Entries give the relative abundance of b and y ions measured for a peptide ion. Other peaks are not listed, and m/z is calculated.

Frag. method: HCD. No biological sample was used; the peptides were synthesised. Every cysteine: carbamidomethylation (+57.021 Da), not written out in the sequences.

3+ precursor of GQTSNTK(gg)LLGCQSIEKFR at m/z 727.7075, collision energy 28
[998.518,100] y16^2, [947.994,72] y15^2
[186.087,51] b2, [1124.552,44] y9
[562.779,32] y9^2, [779.441,28] y6
[847.456,28] y13^2, [904.478,26] y14^2
[675.864,24] y11^2, [619.322,23] y10^2
[796.932,23] y12^2, [1237.636,18] y10
[579.325,17] y4, [287.135,15] b3
[907.500,15] y7, [692.409,13] y5
[175.119,9] y1, [450.282,9] y3
[1350.720,9] y11, [1067.530,8] y8
[322.187,7] y2, [534.269,7] y8^2
[944.480,5] b8, [1057.564,5] b9
[454.253,4] y7^2, [1274.616,3] b11

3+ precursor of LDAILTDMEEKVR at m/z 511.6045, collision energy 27
[560.787,100] y9^2, [652.848,80] y11^2
[710.361,54] y12^2, [229.118,41] b2
[300.155,33] b3, [504.245,33] y8^2
[617.329,30] y10^2, [1007.483,17] y8
[906.435,11] y7, [1120.567,9] y9
[413.239,7] b4, [453.721,7] y7^2
[660.367,7] y5, [531.325,6] y4
[791.408,6] y6, [396.208,5] y6^2
[175.119,4] y1, [402.282,4] y3
[274.187,2] y2

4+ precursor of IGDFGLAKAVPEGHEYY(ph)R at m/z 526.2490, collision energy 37
[565.719,100] y8^2, [1130.430,91] y8
[710.255,47] y4, [904.335,37] y6
[424.160,35] y5^2, [452.671,31] y6^2
[581.212,27] y3, [714.819,20] y11^2
[171.113,18] b2, [606.285,18] y15^3
[175.119,14] y1, [847.313,14] y5
[750.338,13] y12^2, [663.635,12] y17^3
[615.253,10] y9^2, [1033.377,10] y7
[1300.536,9] y10, [557.263,8] y14^3
[650.772,8] y10^2, [1229.499,8] y9
[490.230,7] b5, [761.388,7] b15^2
[835.390,6] y14^2, [517.192,5] y7^2
[286.140,4] b3, [302.116,4] y6^3
[500.561,4] y12^3, [644.628,4] y16^3
[476.882,3] y11^3, [538.255,3] y13^3

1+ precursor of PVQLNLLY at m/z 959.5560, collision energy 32
[325.187,100] b3, [665.398,45] b6
[552.314,41] b5, [438.271,32] b4
[197.128,16] b2, [778.482,8] b7

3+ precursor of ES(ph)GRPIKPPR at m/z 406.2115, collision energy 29
[369.224,100] y3, [185.116,22] y3^2
[175.119,18] y1, [272.172,18] y2
[497.319,12] y4, [707.456,11] y6
[460.793,6] y8^2, [354.232,4] y6^2
[249.163,2] y4^2, [610.404,2] y5
[544.292,1] y9^2

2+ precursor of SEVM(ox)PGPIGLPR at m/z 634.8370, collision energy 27
[806.488,100] y8, [316.150,21] b3
[463.186,20] b4, [477.266,16] y9^2
[217.082,11] b2, [403.748,9] y8^2
[953.524,9] y9, [272.172,6] y2
[442.277,6] y4, [526.800,5] y10^2
[652.414,5] y6, [709.436,5] y7
[997.502,2] b10, [1052.592,2] y10
[617.260,1] b6, [827.397,1] b8